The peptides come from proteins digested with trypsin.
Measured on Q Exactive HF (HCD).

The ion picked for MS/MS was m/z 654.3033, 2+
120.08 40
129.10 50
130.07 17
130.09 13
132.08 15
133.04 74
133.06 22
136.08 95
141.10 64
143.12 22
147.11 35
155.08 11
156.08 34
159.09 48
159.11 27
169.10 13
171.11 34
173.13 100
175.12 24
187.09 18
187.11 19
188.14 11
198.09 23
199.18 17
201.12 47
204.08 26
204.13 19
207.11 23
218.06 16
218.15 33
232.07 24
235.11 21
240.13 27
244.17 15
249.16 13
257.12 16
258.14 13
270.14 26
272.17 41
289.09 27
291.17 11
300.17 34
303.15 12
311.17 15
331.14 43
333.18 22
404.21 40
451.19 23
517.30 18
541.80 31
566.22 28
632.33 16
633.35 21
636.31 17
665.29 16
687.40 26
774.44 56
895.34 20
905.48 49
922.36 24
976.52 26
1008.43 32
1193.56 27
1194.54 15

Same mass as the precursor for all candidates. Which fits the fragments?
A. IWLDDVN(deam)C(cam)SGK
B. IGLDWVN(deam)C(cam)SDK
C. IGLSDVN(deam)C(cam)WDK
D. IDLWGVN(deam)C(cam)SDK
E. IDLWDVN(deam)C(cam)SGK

Selected: A, IWLDDVN(deam)C(cam)SGK. Matched b and y ions per candidate: 9 for A, 2 for B, 2 for C, 1 for D and 6 for E.

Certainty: 99%
Fragment matches: [(129.10, "y(1)-H2O"), (130.09, "y(1)-NH3"), (133.04, "imm. C(cam)"), (147.11, "y(1)"), (159.09, "imm. W"), (187.11, "y(2)-NH3"), (204.13, "y(2)"), (272.17, "a(2)"), (291.17, "y(3)"), (300.17, "b(2)"), (451.19, "y(4)"), (566.22, "y(5)"), (665.29, "y(6)"), (895.34, "y(8)"), (1008.43, "y(9)")]